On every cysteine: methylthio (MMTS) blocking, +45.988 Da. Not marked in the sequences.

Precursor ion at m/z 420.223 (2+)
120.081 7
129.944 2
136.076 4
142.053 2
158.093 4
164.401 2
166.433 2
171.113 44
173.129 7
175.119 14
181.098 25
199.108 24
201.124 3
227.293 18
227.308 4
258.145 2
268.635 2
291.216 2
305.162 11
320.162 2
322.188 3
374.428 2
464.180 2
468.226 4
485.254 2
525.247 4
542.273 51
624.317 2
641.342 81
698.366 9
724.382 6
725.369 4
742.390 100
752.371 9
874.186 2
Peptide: PTVGYFR 0.99
Mods: none
Molecular formula: C40H58N10O10
Share of listed intensity explained: 88%
Cleavages seen: 6 of 6
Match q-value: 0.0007
Specificity: one end was not made by the enzyme
Stretches of unproven order: none
Identified fragments: y1 at 175.119, y2 at 322.188, y3 at 485.254, y4 at 542.273, y5 at 641.342, y6 at 742.390, b2 at 199.108, y1-NH3 at 158.093, y2-NH3 at 305.162, y3-NH3 at 468.226, y4-NH3 at 525.247, y5-NH3 at 624.317, y6-H2O at 724.382, y6-NH3 at 725.369, b2-H2O at 181.098, a2 at 171.113, internal TV-CO at 173.129, internal TV at 201.124, internal TVG at 258.145, internal VGY at 320.162, F immonium at 120.081, Y immonium at 136.076

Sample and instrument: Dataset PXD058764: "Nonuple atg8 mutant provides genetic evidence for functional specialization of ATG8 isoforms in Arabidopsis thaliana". The biological source of the sample is Arabidopsis thaliana. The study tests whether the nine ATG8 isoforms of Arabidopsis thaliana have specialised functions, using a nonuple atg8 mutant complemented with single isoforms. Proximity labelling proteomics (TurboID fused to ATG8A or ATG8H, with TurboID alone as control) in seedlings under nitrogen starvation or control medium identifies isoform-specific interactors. Sample conditions: strain: Col-0; material: seedlings, 7-day-old; extract: streptavidin pull-down of biotinylated proteins, on-bead trypsin digest. Digestion enzyme: trypsin. The fragmentation method was HCD, and the measurements were made on Orbitrap Exploris 480.